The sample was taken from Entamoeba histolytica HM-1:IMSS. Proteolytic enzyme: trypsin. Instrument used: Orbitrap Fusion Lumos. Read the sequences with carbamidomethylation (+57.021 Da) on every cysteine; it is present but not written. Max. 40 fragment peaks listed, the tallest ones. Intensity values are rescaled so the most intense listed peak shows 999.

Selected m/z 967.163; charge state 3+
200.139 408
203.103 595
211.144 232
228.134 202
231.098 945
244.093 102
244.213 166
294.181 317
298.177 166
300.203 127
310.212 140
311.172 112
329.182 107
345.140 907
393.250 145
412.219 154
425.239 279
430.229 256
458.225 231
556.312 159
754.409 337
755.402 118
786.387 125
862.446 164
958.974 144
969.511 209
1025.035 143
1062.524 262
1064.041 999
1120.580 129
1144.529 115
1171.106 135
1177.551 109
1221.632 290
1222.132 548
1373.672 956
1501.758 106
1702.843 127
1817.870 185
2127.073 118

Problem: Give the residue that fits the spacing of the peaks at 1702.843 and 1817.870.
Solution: Subtraction gives 115.027, which matches the residue mass of aspartate (D) (115.027).

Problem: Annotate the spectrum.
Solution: 1064.04 y18^2+, 1373.67 y11, 231.10 b2, 345.14 b3, 203.10 a2, 1222.13 y21^2+ M+1, 200.14 internal-NI-CO, 294.18 y2, 1221.63 y21^2+, 425.24 internal-PIVD, 1062.52 y8, 430.23 a4, 211.14 internal-LP, 458.23 b4, 228.13 internal-NI, 1817.87 y15, 556.31 y4, 393.25 y3, 958.97 y16^2+, 310.21 internal-PIV, 1171.11 y20^2+, 1120.58 y19^2+, 1702.84 y14, 2127.07 y18, 311.17 internal-NIT-H2O, 1177.55 y9, 329.18 internal-NIT, 1501.76 y12, 244.09 internal-EN

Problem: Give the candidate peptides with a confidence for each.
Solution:
* TENITTLPIVDSNKPVDSQYQYVFK: 99%

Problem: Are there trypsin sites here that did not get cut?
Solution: None were missed.

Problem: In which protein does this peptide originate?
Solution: Rab family GTPase (EHI_046390, A0A8U0WQ41), residues 14 to 38.

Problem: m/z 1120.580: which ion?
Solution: The peak at m/z 1120.580 is assigned to y19^2+, which represents the last 19 residues (LPIVDSNKPVDSQYQYVFK), charge 2+.

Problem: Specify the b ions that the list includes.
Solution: b2, b3 and b4.